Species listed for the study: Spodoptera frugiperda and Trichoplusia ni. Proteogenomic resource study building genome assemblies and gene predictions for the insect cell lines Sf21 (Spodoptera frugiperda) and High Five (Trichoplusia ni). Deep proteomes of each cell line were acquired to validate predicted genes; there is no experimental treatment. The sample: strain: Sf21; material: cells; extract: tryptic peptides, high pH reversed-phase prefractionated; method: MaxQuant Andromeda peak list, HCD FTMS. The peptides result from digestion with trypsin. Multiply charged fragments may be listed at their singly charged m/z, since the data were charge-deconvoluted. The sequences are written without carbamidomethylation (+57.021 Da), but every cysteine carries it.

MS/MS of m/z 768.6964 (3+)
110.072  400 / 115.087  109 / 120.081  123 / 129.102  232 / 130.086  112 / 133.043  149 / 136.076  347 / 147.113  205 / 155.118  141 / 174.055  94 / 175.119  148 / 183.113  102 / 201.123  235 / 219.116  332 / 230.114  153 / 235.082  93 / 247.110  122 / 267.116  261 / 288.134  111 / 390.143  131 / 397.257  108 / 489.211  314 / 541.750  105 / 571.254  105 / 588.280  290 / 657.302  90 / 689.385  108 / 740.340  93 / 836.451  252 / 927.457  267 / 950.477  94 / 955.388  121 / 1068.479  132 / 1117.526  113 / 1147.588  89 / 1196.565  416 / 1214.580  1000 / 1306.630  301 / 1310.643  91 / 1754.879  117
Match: M(+15.99)VGNAVCTQIPW(+3.99)GTNEEHLK (40%); else another sequence or form (60%)
Measured neutral mass: 2303.067 Da
What each peak is:
110.072  400 "immonium H" / 115.087  109 "unassigned" / 120.081  123 "unassigned" / 129.102  232 "y1-18" / 130.086  112 "y1-17" / 133.043  149 "immonium C(cam)" / 136.076  347 "unassigned" / 147.113  205 "y1" / 155.118  141 "unassigned" / 174.055  94 "unassigned" / 175.119  148 "unassigned" / 183.113  102 "b2-64" / 201.123  235 "unassigned" / 219.116  332 "a2" / 230.114  153 "int. TQ" / 235.082  93 "unassigned" / 247.110  122 "b2" / 267.116  261 "unassigned" / 288.134  111 "int. PW(+3.99)" / 390.143  131 "int. CTQ" / 397.257  108 "y3" / 489.211  314 "b5" / 541.750  105 "unassigned" / 571.254  105 "b6-17" / 588.280  290 "b6" / 657.302  90 "unassigned" / 689.385  108 "unassigned" / 740.340  93 "unassigned" / 836.451  252 "unassigned" / 927.457  267 "y8" / 950.477  94 "unassigned" / 955.388  121 "unassigned" / 1068.479  132 "unassigned" / 1117.526  113 "y9" / 1147.588  89 "unassigned" / 1196.565  416 "y10-18" / 1214.580  1000 "y10" / 1306.630  301 "unassigned" / 1310.643  91 "y11-17" / 1754.879  117 "unassigned"